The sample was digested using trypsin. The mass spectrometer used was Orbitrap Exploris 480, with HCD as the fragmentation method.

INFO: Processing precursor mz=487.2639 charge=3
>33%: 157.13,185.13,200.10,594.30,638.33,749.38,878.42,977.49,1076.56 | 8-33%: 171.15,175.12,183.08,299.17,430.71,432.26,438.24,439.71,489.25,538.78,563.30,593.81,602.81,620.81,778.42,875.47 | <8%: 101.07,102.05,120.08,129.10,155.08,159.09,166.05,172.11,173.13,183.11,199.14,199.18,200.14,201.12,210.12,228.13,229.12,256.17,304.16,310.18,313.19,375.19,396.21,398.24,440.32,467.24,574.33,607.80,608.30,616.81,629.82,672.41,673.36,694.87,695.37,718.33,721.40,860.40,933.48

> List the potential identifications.
ALAQVVEWMKER
Match confidence: 0.99

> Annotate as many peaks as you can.
101.07 immonium Q, 102.05 immonium E, 157.13 a2, 159.09 immonium W, 171.15 int(VV-CO), 172.11 int(AQ-CO), 175.12 y1, 185.13 b2, 199.14 int(VV), 200.10 int(AQ), 200.14 int(QV-CO), 201.12 int(VE-CO), 228.13 int(QV), 229.12 int(VE), 256.17 b3, 299.17 int(AQV), 304.16 y2, 313.19 int(LAQ), 375.19 y5 2+, 398.24 int(AQVV), 430.71 y6-H2O 2+, 432.26 y3, 439.71 y6 2+, 489.25 y7 2+, 538.78 y8 2+, 563.30 y4, 593.81 y9-H2O 2+, 594.30 y9-NH3 2+, 602.81 y9 2+, 629.82 y10-NH3 2+, 638.33 y10 2+, 694.87 y11 2+, 695.37 y11 2+ iso1, 749.38 y5, 860.40 y6-H2O, 878.42 y6, 977.49 y7, 1076.56 y8

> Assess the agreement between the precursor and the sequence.
The calculated m/z comes out at 487.2624, for an error of +3.1 ppm.